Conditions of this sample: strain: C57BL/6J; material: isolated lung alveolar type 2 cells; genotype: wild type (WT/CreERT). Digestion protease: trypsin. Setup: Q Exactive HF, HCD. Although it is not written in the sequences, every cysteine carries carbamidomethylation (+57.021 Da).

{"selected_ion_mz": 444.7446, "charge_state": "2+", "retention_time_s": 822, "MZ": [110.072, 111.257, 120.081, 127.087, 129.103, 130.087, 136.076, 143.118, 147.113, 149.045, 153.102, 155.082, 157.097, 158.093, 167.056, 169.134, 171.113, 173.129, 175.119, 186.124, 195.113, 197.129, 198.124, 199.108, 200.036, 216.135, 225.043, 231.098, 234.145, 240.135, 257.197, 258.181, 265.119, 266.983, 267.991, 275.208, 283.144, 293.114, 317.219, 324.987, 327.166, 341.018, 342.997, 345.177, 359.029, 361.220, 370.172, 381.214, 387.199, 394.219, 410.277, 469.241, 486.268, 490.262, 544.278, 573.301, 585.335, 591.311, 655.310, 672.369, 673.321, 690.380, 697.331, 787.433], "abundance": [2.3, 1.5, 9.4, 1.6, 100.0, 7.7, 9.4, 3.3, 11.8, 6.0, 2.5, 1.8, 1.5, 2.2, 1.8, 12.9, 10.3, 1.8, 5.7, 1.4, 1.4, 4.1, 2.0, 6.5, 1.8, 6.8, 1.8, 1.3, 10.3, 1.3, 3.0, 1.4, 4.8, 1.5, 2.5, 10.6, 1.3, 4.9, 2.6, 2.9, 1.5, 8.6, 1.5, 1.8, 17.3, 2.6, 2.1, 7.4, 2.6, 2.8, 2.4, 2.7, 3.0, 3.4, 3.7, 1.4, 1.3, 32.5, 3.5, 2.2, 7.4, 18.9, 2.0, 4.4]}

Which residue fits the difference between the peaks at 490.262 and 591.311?
Here the gap is 101.049, a match for threonine (T) with its residue mass of 101.048.

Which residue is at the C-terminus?
Serine [S].

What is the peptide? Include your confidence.
TPVTERVS
Est. probability: 99%
Other candidates: none close

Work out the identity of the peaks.
y5 591.311; y6 690.380; a2 171.113; b4-H2O 381.214; b2 199.108; y7 787.433; y4 490.262; VTER internal 486.268; y7 2+ 394.219; y3 361.220; TER internal 387.199; y6-H2O 672.369; y5-H2O 573.301
Probably mixed in: SKEYFSK/2 at m/z 444.73, with y1 147.113; b2 216.135; y2 234.145; b3 345.177; y4 544.278; b5 655.310; y5 673.321